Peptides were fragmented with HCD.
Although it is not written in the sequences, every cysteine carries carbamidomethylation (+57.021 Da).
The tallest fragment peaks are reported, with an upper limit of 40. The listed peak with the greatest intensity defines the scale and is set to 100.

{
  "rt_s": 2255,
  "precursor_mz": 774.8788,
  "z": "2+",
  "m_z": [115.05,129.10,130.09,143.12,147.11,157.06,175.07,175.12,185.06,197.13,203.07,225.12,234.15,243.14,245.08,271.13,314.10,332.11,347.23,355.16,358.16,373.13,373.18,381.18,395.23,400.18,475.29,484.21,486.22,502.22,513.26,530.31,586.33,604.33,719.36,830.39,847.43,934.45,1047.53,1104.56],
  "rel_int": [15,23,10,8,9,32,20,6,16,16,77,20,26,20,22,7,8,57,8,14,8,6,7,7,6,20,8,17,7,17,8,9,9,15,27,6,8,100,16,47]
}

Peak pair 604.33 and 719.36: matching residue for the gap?
The peaks are 115.03 apart, matching aspartate (D) with residue mass 115.03.

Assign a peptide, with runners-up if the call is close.
#1 SDELGISQDEQLSK - 99%

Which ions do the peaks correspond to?
y1+ = 147.11 | y2+ = 234.15 | y3+ = 347.23 | y4+ = 475.29 | y5+ = 604.33 | y6+ = 719.36 | y8+ = 934.45 | y9+ = 1047.53 | y10+ = 1104.56 | b2+ = 203.07 | b3+ = 332.11 | b5+ = 502.22 | b8+ = 830.39 | y1-H2O+ = 129.10 | y1-NH3+ = 130.09 | y5-H2O+ = 586.33 | b2-H2O+ = 185.06 | b3-H2O+ = 314.10 | b5-H2O+ = 484.21 | a2+ = 175.07 | internal EL-H2O = 225.12 | internal EL = 243.14 | internal DE = 245.08 | internal DEL = 358.16 | internal QDE = 373.13

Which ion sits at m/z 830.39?
The identity of the m/z 830.39 peak is b8+: the first 8 residues (SDELGISQ), charge 1+.

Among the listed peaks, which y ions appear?
y1, y2, y3, y4, y5, y6, y8, y9 and y10.

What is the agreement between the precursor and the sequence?
The calculated value is m/z 774.8730, and the resulting error is +7.5 ppm.